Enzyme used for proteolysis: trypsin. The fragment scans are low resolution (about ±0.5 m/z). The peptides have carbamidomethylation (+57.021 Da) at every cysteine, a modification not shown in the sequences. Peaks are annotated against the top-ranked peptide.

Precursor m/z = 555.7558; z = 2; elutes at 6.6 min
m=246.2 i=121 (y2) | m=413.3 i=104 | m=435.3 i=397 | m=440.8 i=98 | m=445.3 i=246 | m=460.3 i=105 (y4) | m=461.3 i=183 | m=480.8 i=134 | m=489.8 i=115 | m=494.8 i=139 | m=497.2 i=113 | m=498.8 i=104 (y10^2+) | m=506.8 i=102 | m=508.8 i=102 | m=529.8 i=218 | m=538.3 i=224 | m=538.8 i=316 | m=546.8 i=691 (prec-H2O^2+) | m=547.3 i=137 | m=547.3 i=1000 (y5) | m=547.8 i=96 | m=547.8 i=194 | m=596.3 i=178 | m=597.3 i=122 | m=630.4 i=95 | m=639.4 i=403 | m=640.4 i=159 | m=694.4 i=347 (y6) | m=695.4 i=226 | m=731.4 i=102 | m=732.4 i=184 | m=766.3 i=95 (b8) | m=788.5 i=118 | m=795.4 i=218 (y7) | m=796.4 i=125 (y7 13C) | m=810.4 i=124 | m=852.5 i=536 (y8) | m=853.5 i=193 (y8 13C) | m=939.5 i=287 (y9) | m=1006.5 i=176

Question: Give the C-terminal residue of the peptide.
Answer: Lysine [K].

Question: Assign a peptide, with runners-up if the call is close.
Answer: NGSGTM(ox)SDVVK
Posterior probability: 0.99

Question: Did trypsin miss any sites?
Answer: Missed cleavages: none.

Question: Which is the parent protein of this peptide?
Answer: Cerevisin (PRB1, P09232), residues 387 to 397.